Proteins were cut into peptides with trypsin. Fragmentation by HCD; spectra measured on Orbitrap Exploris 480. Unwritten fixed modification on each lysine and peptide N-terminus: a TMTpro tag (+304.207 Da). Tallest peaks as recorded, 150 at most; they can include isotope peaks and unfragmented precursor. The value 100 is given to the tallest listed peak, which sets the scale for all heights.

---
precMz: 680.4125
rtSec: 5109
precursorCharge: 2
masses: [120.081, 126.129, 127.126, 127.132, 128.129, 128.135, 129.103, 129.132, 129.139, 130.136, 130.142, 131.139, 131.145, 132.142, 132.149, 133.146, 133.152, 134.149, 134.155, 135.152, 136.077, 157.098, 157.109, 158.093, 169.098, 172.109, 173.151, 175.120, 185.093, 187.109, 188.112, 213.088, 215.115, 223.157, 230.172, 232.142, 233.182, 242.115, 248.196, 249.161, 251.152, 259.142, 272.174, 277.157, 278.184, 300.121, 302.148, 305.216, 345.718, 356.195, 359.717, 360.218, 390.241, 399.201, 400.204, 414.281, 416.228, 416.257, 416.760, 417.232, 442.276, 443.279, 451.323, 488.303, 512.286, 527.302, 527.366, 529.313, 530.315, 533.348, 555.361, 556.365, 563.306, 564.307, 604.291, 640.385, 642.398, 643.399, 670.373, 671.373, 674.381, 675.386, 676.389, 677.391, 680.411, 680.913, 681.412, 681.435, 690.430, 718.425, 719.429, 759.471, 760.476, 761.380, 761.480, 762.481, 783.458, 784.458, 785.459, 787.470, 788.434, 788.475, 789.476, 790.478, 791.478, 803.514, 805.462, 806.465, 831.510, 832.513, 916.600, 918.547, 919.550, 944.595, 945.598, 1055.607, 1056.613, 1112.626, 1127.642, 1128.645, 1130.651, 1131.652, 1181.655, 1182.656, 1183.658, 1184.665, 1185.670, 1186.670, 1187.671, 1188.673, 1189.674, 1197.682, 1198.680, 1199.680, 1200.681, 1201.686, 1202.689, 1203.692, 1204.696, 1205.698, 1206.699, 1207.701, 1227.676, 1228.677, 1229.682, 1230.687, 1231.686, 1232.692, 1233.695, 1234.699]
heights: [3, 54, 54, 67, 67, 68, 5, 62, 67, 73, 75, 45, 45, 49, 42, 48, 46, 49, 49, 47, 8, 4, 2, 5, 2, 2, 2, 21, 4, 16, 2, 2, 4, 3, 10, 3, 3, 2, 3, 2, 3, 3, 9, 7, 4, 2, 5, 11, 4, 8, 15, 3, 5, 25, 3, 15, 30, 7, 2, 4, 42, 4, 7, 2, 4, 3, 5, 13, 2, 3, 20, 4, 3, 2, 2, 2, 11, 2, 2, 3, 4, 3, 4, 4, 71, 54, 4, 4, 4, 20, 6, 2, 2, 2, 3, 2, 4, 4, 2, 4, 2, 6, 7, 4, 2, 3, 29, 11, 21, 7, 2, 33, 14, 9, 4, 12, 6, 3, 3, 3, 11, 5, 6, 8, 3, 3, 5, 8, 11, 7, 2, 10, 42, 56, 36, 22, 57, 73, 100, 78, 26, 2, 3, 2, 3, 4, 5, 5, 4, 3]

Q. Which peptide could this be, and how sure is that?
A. HIYLLPSGR, very high, 99%

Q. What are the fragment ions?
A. 126.129 tag reporter, 127.126 tag reporter, 127.132 tag reporter, 128.129 tag reporter, 128.135 tag reporter, 129.132 tag reporter, 129.139 tag reporter, 130.136 tag reporter, 130.142 tag reporter, 131.139 tag reporter, 131.145 tag reporter, 132.142 tag reporter, 132.149 tag reporter, 133.146 tag reporter, 133.152 tag reporter, 134.149 tag reporter, 134.155 tag reporter, 135.152 tag reporter, 136.077 imm(Y), 157.109 y(1)-H2O, 158.093 y(1)-NH3, 175.120 y(1), 215.115 y(2)-NH3, 232.142 y(2), 242.115 int(PSG), 302.148 y(3)-NH3, 305.216 cleaved tag, 390.241 int(IYL), 399.201 y(4)-NH3, 400.204 y(4)-NH3 isotope, 414.281 a(1), 416.228 y(4), 416.257 b(4)²⁺, 416.760 b(4)²⁺ isotope, 417.232 y(4) isotope, 442.276 b(1), 443.279 b(1) isotope, 512.286 y(5)-NH3, 527.366 a(2), 529.313 y(5), 530.315 y(5) isotope, 555.361 b(2), 556.365 b(2) isotope, 642.398 y(6), 643.399 y(6) isotope, 680.411 p²⁺, 680.913 p²⁺ isotope, 681.412 p²⁺ 2nd isotope, 690.430 a(3), 718.425 b(3), 719.429 b(3) isotope, 788.434 y(7)-NH3, 803.514 a(4), 805.462 y(7), 806.465 y(7) isotope, 831.510 b(4), 832.513 b(4) isotope, 916.600 a(5), 918.547 y(8), 919.550 y(8) isotope, 944.595 b(5), 945.598 b(5) isotope